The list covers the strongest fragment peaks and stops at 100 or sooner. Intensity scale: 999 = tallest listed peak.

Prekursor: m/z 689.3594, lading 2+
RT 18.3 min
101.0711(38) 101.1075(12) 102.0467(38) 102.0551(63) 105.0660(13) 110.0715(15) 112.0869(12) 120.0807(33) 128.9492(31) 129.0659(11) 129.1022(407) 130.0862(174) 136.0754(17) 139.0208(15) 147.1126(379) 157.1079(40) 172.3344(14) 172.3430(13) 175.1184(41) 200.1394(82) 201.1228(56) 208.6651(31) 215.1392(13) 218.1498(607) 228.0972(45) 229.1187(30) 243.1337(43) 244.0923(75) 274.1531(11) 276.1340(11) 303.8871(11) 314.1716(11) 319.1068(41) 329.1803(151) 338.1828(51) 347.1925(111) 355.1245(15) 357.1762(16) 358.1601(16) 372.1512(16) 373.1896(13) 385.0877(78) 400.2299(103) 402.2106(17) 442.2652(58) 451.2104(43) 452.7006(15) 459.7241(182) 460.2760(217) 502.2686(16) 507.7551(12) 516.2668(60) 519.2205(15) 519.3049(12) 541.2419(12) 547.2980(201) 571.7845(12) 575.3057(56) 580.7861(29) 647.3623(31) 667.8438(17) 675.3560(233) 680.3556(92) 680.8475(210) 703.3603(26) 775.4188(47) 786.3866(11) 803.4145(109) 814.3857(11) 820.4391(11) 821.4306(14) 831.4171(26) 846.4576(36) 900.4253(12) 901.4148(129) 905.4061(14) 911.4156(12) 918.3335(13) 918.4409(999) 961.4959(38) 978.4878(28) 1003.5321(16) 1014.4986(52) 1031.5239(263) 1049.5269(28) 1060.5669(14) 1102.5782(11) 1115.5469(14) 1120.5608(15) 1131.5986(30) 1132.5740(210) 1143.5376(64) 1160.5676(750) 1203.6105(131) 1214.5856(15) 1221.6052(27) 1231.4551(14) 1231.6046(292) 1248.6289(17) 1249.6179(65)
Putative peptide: RTAAFQQDLEAK (confidence 99%)
Formula: C59H96N18O20 | Share of listed intensity explained: 89% | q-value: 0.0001 | Taxon: Homo sapiens | Neutral mass: 1376.704 Da | Order taken from the database: none
Explained peaks: 101.0711 is imm. Q; 101.1075 is imm. K; 102.0551 is imm. E; 112.0869 is imm. R-NH3; 120.0807 is imm. F; 129.1022 is y1-H2O; 130.0862 is y1-NH3; 147.1126 is y1; 200.1394 is y2-H2O; 201.1228 is y2-NH3; 215.1392 is internal LE-CO; 218.1498 is y2; 229.1187 is internal DL; 243.1337 is internal LE; 244.0923 is internal QD; 276.1340 is internal FQ; 314.1716 is internal LEA; 329.1803 is y3-H2O; 338.1828 is b6 2+; 347.1925 is y3; 357.1762 is internal QDL; 358.1601 is internal DLE; 372.1512 is internal QQD; 400.2299 is b4; 402.2106 is b7 2+; 442.2652 is y4-H2O; 451.2104 is b8-NH3 2+; 459.7241 is b8 2+; 460.2760 is y4; 507.7551 is b9-NH3 2+; 516.2668 is b9 2+; 519.2205 is internal FQQD; 519.3049 is a5; 547.2980 is b5; 571.7845 is b10-H2O 2+; 575.3057 is y5; 580.7861 is b10 2+; 647.3623 is a6; 675.3560 is b6; 680.3556 is precursor-H2O 2+; 680.8475 is precursor-NH3 2+; 703.3603 is y6; 775.4188 is a7; 786.3866 is b7-NH3; 803.4145 is b7; 814.3857 is y7-NH3; 831.4171 is y7; 900.4253 is b8-H2O; 901.4148 is b8-NH3; 918.4409 is b8; 978.4878 is y8; 1003.5321 is a9; 1014.4986 is b9-NH3; 1031.5239 is b9; 1049.5269 is y9; 1120.5608 is y10; 1132.5740 is a10; 1143.5376 is b10-NH3; 1160.5676 is b10; 1203.6105 is a11; 1214.5856 is b11-NH3; 1221.6052 is y11; 1231.6046 is b11

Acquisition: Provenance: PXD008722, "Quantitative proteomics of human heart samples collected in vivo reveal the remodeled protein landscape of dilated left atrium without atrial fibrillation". Species of origin: Homo sapiens. The sample: material: right atrium biopsy; clinical group: mitral valve regurgitation; fraction: 8. Digested with trypsin. Which instrument and fragmentation? Q Exactive and HCD.